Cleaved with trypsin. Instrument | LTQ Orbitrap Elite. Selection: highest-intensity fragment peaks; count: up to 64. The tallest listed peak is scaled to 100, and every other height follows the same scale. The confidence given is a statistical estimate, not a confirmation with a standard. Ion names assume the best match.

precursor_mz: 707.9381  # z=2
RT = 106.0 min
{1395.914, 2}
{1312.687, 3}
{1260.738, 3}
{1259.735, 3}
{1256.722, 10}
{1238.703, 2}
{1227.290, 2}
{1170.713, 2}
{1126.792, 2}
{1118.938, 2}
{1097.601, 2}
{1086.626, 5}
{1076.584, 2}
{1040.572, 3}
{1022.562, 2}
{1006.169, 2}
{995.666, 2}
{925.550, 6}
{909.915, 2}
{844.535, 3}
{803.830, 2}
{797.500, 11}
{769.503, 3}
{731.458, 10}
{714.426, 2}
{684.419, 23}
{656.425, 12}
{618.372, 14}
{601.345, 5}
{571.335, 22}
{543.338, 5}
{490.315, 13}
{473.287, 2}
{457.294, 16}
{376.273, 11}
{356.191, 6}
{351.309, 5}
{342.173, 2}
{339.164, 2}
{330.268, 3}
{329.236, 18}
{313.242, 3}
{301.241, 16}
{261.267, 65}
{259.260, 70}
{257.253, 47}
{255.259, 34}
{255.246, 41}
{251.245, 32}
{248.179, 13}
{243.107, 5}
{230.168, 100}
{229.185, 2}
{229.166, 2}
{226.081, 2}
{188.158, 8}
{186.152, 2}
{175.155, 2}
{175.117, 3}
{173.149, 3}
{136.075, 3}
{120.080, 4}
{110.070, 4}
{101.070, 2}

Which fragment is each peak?
y1 376.273
y2 490.315
y3 618.372
y4 731.458
y5 844.535
b1 329.236
b2 457.294
b3 571.335
b4 684.419
b5 797.500
b6 925.550
y2-NH3 473.287
y3-NH3 601.345
y4-NH3 714.426
a1 301.241
a3 543.338
a4 656.425
a5 769.503
int. QNL 356.191
immonium Q 101.070
cleaved tag 230.168

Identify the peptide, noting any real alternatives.
1. (tmt)-VQNLIQNK(tmt) | confident

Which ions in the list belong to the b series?
b1, b2, b3, b4, b5 and b6.

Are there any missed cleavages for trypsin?
None present.

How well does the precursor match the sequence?
-6.6 ppm, based on a calculated m/z of 707.9427.

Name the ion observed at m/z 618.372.
That's y3 at m/z 618.372, in other words the last 3 residues (QNK), charge 1+.